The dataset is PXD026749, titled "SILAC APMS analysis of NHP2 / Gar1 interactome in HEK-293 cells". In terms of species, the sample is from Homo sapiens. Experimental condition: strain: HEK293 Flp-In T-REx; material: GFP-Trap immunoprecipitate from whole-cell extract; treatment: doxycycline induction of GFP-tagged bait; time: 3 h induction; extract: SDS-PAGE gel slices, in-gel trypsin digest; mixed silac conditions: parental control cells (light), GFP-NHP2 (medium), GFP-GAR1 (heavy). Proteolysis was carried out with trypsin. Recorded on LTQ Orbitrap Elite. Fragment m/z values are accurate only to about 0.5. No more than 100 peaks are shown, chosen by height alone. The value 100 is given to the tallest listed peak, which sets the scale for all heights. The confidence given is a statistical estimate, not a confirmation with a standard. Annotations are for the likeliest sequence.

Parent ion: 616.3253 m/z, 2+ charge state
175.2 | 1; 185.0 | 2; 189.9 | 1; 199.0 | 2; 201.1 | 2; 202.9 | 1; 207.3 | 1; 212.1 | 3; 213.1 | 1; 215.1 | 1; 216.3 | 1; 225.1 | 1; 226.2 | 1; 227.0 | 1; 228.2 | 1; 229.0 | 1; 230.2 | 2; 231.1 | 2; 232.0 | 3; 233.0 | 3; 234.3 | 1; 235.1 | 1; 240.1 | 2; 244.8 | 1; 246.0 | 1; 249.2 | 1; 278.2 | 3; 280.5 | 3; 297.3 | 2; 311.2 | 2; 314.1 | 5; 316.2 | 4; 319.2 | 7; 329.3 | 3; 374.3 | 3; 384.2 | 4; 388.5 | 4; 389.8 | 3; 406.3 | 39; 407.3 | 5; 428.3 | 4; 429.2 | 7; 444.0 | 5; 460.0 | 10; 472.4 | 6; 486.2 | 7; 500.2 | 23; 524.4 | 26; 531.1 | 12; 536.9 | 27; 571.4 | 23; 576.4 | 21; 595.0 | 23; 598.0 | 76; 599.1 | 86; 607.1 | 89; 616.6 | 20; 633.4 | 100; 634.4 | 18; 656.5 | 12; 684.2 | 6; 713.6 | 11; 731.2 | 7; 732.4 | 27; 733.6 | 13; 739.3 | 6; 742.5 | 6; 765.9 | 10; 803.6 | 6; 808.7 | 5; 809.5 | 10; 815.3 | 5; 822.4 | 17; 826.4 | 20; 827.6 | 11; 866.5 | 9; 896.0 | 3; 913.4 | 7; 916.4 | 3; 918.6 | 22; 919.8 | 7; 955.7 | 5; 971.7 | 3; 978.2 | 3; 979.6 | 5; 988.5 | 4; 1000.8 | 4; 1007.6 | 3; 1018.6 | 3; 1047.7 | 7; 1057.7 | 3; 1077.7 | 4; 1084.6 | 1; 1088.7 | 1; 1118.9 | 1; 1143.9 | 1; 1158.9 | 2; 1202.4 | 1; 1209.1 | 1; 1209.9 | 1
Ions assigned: y3 = 429.2, y4 = 500.2, y9^2 = 524.4, b2 = 185.0, b6 = 598.0, b7 = 732.4, b8 = 803.6, prec-H2O^2 = 607.1
Leading candidate: IAAPNMK(+6)AM(ox)EK(+6)
Confidence: less likely, 35%
Observed mass: 1230.636 Da